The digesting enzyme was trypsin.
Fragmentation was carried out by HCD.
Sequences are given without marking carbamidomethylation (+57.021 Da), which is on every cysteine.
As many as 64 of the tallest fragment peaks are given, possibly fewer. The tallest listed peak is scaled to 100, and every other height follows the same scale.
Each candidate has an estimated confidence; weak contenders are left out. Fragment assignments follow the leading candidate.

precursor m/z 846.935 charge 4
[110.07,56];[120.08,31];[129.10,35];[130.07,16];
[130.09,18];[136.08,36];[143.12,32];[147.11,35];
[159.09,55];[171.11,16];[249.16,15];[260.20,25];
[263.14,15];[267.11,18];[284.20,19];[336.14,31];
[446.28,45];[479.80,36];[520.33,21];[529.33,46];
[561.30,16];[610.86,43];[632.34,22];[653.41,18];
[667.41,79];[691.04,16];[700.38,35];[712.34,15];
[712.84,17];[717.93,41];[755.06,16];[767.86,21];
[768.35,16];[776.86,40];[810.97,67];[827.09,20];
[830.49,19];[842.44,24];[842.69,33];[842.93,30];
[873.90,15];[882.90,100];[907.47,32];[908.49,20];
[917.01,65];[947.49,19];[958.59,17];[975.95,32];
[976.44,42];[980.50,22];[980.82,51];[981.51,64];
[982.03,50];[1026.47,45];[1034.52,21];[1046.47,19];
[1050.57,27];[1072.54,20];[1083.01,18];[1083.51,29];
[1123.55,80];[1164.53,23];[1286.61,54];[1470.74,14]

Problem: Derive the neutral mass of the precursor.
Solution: The m/z less the proton mass (1.00728), all multiplied by 4, is 3383.711 Da.

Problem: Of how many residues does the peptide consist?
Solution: Its length is 27 residues.

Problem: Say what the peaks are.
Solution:
* 147.11 = y1
* 260.20 = y2
* 446.28 = y3
* 561.30 = y4
* 632.34 = y5
* 907.47 = y7
* 1123.55 = y9
* 1286.61 = y10
* 712.34 = y11²⁺
* 776.86 = y12²⁺
* 882.90 = y14²⁺
* 975.95 = y15²⁺
* 1026.47 = y16²⁺
* 1083.01 = y17²⁺
* 1164.53 = y18²⁺
* 1034.52 = y24³⁺
* 171.11 = b2
* 284.20 = b3
* 830.49 = b7
* 958.59 = b8
* 479.80 = b8²⁺
* 529.33 = b9²⁺
* 610.86 = b10²⁺
* 667.41 = b11²⁺
* 717.93 = b12²⁺
* 810.97 = b13²⁺
* 917.01 = b15²⁺
* 700.38 = b17³⁺
* 129.10 = y1-H2O
* 130.09 = y1-NH3
* 767.86 = y12-H2O²⁺
* 768.35 = y12-NH3²⁺
* 873.90 = y14-H2O²⁺
* 520.33 = b9-H2O²⁺
* 908.49 = b15-NH3²⁺
* 143.12 = a2
* 842.44 = prec-H2O⁴⁺
* 842.69 = prec-NH3⁴⁺
* 263.14 = int. VY
* 267.11 = int. EH
* 110.07 = immonium H
* 120.08 = immonium F
* 136.08 = immonium Y
* 159.09 = immonium W
* 712.84 = y11²⁺+i
* 842.93 = prec-NH3⁴⁺+i
* 976.44 = y15²⁺+i
* 1083.51 = y17²⁺+i

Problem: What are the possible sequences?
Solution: GLIFDRKKVYITWPDEHYSEFQADWLK
ID confidence: 99%

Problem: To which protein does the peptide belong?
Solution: Gamma-butyrobetaine dioxygenase (BBOX1, O75936), residues 66 to 92.